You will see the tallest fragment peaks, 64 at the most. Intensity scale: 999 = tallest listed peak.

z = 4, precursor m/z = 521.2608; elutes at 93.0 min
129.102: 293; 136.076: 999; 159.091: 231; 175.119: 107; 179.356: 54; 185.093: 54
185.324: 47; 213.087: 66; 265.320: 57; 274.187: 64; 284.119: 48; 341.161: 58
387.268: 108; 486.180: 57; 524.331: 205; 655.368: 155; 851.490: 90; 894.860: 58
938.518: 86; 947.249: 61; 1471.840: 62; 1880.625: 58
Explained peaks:
175.12 → y1
274.19 → y2
387.27 → y3
524.33 → y4
655.37 → y5
851.49 → y7
938.52 → y8
185.09 → int SP
213.09 → int PD
341.16 → int PGW
486.18 → int PDADS
136.08 → imm(Y)
159.09 → imm(W)
Assignment: GGYPGWKPDADSPVMHLVR (fairly high)
PTMs: none
Elemental formula: C94H140N26O26S
Calculated monoisotopic mass: 2081.0153 Da
Bonds covered: 7 of 18
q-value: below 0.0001
Protein's organism: Proteus mirabilis
Residues whose order the peaks leave open: G1-D11, P13-V14

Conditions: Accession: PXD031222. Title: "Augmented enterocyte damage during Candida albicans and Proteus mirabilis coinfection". Species listed for the study: Candida albicans and Proteus mirabilis HI4320. Protease: trypsin. Spectrometer: Q Exactive HF.